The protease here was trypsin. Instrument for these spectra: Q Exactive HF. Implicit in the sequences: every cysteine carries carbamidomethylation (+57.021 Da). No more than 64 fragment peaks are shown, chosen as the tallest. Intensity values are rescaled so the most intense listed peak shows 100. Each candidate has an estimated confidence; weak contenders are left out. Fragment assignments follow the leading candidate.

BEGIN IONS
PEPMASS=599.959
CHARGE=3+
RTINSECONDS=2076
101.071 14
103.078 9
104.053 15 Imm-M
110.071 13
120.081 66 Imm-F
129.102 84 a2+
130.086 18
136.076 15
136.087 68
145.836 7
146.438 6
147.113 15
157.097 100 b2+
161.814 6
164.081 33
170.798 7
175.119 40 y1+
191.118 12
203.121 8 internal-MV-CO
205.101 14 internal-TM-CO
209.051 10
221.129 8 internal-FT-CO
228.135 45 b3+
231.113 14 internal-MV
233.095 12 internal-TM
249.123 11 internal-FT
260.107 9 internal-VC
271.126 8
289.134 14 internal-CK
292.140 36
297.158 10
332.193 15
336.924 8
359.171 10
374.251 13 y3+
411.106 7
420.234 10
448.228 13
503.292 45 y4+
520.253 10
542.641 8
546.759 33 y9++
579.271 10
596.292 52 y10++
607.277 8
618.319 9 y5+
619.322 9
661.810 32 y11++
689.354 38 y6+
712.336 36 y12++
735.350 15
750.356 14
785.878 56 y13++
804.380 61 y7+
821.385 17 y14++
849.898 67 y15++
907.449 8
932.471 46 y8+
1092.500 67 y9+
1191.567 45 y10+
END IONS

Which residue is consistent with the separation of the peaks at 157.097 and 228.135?
Peak-to-peak difference 71.038; matches alanine (A), residue mass 71.037.

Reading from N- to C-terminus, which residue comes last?
That is arginine (R).

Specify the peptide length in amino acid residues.
It has 16 residues.

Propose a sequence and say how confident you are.
  VGAFTMVCKDADEAKR	99%